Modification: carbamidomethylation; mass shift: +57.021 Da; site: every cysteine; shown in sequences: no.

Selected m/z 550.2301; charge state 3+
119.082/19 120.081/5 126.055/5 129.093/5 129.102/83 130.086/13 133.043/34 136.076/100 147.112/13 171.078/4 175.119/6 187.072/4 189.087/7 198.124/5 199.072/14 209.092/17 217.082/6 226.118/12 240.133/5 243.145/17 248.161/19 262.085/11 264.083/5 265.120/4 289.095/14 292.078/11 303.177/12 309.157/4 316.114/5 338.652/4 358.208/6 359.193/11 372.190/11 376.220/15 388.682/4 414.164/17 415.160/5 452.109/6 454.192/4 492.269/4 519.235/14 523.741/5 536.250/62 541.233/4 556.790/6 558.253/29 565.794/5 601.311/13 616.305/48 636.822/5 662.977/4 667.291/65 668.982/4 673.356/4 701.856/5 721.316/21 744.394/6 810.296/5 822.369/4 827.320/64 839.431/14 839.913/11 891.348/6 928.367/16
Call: NKEGEYTCMCQTK (99%)
Modified residues: only the fixed ones
Intensity explained: 71%
Bonds covered: 10 of 12
Protein match: Kazal-like domain-containing protein (NEMVEDRAFT_v1g205537, A7S1Y8)
Fragment ions:
  147.112 y1 +K
  248.161 y2 +T
  376.220 y3 +Q
  536.250 y4 +C
  667.291 y5 +M
  827.320 y6 +C
  414.164 y6^2+
  928.367 y7 +T
  243.145 b2 +NK
  372.190 b3 +E
  558.253 b5 +GE
  721.316 b6 +Y
  822.369 b7 +T
  129.102 y1-H2O
  130.086 y1-NH3
  358.208 y3-H2O
  359.193 y3-NH3
  810.296 y6-NH3
  226.118 b2-NH3
  541.233 b5-NH3
  187.072 int. EG
  262.085 int. TC
  264.083 int. CM-CO
  265.120 int. YT
  289.095 int. CQ
  292.078 int. CM
  316.114 int. EGE
  452.109 int. CMC
  133.043 imm C(cam)
  136.076 imm Y

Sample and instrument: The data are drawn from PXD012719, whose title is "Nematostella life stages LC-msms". Species of origin: Nematostella vectensis. For digestion, trypsin was used. MS/MS on Q Exactive, fragmentation by HCD.